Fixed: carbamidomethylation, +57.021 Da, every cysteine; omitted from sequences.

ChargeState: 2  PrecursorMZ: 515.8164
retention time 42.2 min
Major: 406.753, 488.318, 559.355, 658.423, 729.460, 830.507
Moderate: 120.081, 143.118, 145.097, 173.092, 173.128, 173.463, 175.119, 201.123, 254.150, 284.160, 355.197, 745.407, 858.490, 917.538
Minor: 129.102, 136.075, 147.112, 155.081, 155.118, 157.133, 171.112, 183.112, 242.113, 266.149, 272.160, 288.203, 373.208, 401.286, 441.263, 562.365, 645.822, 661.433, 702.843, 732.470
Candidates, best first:
1. LSTAVASILR [0.99]
Mass error: +0.0 ppm
Explained intensity: 78%
Bond coverage: 9 of 9
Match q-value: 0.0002
Assignments: {"y1 +R": 175.119, "y2 +L": 288.203, "y3 +I": 401.286, "y4 +S": 488.318, "y5 +A": 559.355, "y6 +V": 658.423, "y7 +A": 729.460, "y8 +T": 830.507, "y9 +S": 917.538, "b2 +LS": 201.123, "b4 +TA": 373.208, "y8-H2O(2+)": 406.753, "b2-H2O": 183.112, "b3-H2O": 284.160, "b4-H2O": 355.197, "a2": 173.128, "internal-AV-CO": 143.118, "internal-TA-CO": 145.097, "internal-TA-H2O": 155.081, "internal-AV": 171.112, "internal-TA": 173.092, "internal-TAV-H2O": 254.150, "internal-TAV": 272.160}

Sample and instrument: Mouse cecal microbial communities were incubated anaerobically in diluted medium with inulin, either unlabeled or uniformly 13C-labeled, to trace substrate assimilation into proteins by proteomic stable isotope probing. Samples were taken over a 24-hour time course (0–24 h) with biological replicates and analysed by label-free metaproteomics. The protease used was trypsin. Instrument: Orbitrap Fusion (fragmentation by HCD).